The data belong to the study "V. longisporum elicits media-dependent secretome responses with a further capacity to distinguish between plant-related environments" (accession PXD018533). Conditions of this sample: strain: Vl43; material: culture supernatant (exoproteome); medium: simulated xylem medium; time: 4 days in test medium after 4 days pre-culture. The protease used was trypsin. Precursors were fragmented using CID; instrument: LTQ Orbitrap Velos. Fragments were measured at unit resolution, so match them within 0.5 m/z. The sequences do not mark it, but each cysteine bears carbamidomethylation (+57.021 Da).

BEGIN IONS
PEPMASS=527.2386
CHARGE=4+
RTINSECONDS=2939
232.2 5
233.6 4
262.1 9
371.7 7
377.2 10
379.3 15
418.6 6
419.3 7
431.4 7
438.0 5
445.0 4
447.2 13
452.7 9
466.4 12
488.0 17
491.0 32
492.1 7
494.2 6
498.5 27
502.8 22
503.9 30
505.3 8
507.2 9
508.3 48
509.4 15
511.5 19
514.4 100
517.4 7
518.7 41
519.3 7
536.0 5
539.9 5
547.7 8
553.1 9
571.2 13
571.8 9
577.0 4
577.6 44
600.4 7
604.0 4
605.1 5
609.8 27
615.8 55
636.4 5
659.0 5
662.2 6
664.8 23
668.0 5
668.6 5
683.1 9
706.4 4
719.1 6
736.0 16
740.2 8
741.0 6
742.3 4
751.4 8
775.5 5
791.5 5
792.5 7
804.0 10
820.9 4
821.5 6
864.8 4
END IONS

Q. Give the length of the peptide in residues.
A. It has 18 residues.

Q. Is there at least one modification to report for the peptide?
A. Yes. On the peptide: oxidation on M2.

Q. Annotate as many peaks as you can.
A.
| m/z | ion |
|---|---|
| 232.2 | y2 |
| 379.3 | y3 |
| 466.4 | y4 |
| 636.4 | y6 |
| 751.4 | y7 |
| 553.1 | y10²⁺ |
| 683.1 | y12²⁺ |
| 740.2 | y13²⁺ |
| 577.6 | y15³⁺ |
| 615.8 | y16³⁺ |
| 664.8 | y17³⁺ |
| 262.1 | b2 |
| 377.2 | b3 |
| 742.3 | b6 |
| 452.7 | b11³⁺ |
| 736.0 | b12²⁺ |
| 491.0 | b12³⁺ |
| 792.5 | b13²⁺ |
| 820.9 | b14²⁺ |
| 547.7 | b14³⁺ |
| 505.3 | y5-H2O |
| 609.8 | y11²⁺ or y16-H2O³⁺ |

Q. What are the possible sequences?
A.
1. NM[Oxidation]DLHDFLSHEDLGSFGR (99%)

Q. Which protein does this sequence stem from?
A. Uncharacterized protein (HYQ45_002152, A0A8I3AVZ4), residues 116 to 133; the same sequence is also encoded elsewhere (other genes: 3).

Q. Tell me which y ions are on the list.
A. y2, y3, y4, y6, y7, y10, y12, y13, y15, y16 and y17.

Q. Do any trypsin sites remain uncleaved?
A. Zero missed sites.

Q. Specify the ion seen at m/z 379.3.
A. m/z 379.3 is labelled y3, which refers to the last 3 residues (FGR), charge 1+.